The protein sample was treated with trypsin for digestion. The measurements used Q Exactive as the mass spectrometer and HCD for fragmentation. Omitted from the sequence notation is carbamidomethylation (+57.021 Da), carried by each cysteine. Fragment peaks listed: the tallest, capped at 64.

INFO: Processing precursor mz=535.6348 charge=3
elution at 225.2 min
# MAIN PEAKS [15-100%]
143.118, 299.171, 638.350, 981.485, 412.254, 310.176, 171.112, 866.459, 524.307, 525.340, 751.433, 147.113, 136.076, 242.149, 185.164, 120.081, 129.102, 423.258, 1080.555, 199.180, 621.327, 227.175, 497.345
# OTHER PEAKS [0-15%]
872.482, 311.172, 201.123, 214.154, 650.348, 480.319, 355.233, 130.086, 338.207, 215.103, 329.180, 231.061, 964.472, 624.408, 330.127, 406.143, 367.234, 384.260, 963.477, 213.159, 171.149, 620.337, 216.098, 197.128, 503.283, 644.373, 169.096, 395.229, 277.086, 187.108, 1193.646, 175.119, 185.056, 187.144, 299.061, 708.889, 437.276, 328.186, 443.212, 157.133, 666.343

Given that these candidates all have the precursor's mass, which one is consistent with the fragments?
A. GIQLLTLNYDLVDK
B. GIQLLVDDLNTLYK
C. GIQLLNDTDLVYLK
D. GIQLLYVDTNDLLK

Candidate B. The b and y ions that match come to 7 for A, 15 for B, 8 for C and 8 for D.

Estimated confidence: 0.99
Marked peaks: 143.12 [a2+] | 299.17 [b3+] | 638.35 [y5+] | 981.49 [y8+] | 412.25 [b4+] | 310.18 [y2+] | 171.11 [b2+] | 866.46 [y7+] | 524.31 [y4+] | 525.34 [b5+] | 751.43 [y6+] | 147.11 [y1+] | 136.08 [Imm-Y] | 242.15 [int IQ] | 185.16 [int LV-CO] | 129.10 [y1-H2O+] | 423.26 [y3+] | 1080.56 [y9+] | 199.18 [int LL-CO] | 621.33 [y5-NH3+] | 227.18 [int LL] | 497.35 [a5+] | 311.17 [int LNT-H2O] | 214.15 [int IQ-CO] | 355.23 [int IQL] | 130.09 [y1-NH3+] | 215.10 [int VD] | 329.18 [int LNT] | 231.06 [int DD] | 624.41 [b6+] | 330.13 [int VDD] | 384.26 [a4+] | 963.48 [y8-H2O+] | 213.16 [int LV] | 620.34 [y5-H2O+] | 216.10 [int NT] | 395.23 [b4-NH3+] | 187.11 [int VD-CO] | 1193.65 [y10+] | 708.89 [y12-H2O++] | 328.19 [int LVD] | 443.21 [int LVDD]